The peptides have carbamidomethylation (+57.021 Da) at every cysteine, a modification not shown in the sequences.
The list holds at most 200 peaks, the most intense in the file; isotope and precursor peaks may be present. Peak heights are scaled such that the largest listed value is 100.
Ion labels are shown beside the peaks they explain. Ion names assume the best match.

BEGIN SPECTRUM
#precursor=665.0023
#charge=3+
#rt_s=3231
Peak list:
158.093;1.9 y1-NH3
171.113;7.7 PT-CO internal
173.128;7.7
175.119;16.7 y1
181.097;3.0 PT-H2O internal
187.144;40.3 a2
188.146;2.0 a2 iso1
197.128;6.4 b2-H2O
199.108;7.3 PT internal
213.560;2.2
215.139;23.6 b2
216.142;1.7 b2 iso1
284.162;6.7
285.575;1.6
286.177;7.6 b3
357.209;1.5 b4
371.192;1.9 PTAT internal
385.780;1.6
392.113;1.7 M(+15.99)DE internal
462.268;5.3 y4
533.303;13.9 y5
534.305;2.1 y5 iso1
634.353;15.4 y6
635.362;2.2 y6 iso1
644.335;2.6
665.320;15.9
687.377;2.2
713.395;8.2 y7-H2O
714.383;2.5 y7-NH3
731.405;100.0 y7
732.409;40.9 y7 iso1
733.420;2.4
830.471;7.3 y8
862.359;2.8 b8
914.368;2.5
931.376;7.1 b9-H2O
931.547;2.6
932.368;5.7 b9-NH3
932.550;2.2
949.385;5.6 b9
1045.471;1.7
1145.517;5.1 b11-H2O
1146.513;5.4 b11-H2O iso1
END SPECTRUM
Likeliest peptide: TLAANM(+15.99)DESLTVPTATSVR
Est. probability: 99%
Other possibilities: none
Calculated mass: 1991.9834 Da | Bond coverage: 11 of 18 | Neutral mass: 1991.985 Da | Residues the ladder does not order: T1-L2, N5-E8, L10-T11, T16-V18

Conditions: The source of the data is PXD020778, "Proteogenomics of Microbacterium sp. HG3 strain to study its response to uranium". Sampled organism(s): Microbacterium sp. The sample: strain: HG3. Digested with trypsin. The experiment used Q Exactive HF as its mass spectrometer.